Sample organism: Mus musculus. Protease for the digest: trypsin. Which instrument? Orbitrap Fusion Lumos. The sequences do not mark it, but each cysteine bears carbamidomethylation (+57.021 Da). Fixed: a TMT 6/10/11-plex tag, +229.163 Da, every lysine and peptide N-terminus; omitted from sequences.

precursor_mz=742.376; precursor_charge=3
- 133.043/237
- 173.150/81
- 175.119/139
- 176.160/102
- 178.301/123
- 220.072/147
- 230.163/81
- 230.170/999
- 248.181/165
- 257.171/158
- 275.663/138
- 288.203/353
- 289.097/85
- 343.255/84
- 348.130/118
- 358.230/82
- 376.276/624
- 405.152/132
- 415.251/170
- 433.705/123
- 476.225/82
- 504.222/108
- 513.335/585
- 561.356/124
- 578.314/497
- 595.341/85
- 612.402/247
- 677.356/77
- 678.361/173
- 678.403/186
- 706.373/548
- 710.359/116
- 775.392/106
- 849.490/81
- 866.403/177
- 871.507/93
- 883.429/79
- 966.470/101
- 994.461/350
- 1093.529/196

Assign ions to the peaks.
y1 376.276, y2 513.335, y2^2 257.171, y3 612.402, y5 871.507, b1 358.230, b2 415.251, b3 578.314, b4 706.373, b5 866.403, b6 994.461, b7 1093.529, a6 966.470, QC internal 289.097, imm C(cam) 133.043, cleaved tag 230.170

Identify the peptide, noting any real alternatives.
QGYQCQVCTCVVHK
Chance of being right: 0.99

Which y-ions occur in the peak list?
y1, y2, y3 and y5.

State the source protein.
Protein kinase C epsilon type (Prkce, P16054), residues 197 to 210 (shared; other genes: 1).

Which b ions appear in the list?
b1, b2, b3, b4, b5, b6 and b7.

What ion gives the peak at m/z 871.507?
Peak at m/z 871.507, assigned y5: the last 5 residues (CVVHK), charge 1+.